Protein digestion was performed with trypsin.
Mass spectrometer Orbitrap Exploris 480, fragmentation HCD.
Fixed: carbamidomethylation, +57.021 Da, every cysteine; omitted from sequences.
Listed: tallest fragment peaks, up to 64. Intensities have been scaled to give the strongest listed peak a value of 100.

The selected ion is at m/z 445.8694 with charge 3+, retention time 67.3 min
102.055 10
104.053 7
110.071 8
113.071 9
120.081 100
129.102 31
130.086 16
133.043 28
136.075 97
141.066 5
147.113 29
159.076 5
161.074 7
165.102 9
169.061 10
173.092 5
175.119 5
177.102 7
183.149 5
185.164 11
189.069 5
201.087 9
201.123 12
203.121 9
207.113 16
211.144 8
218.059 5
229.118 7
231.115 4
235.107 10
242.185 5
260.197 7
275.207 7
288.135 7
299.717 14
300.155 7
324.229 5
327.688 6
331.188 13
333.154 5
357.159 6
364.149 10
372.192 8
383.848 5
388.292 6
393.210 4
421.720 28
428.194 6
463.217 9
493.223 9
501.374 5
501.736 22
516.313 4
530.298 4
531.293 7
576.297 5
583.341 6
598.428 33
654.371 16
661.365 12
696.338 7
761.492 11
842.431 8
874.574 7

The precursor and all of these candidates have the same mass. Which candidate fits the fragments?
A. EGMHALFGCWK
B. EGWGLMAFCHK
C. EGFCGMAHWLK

Choice C (EGFCGMAHWLK).

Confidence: very high, 99%
Fragment assignments:
102.055 a1
104.053 Imm-M
110.071 Imm-H
120.081 Imm-F
129.102 y1-H2O
130.086 y1-NH3
133.043 Imm-C(cam)
147.113 y1
159.076 a2
169.061 b2-H2O
242.185 y2-H2O
260.197 y2
327.688 y5^2
383.848 y9^3
393.210 y6^2
421.720 y7^2
493.223 y8-NH3^2
501.736 y8^2
654.371 y5
842.431 y7
Likely co-fragmented peptide: YAEVLYPLIKK (3+, m/z 446.27): b2 235.107, y2 275.207, b3 364.149, y3 388.292, b4 463.217, y4 501.374, b5 576.297, y5 598.428, y6 761.492, y7 874.574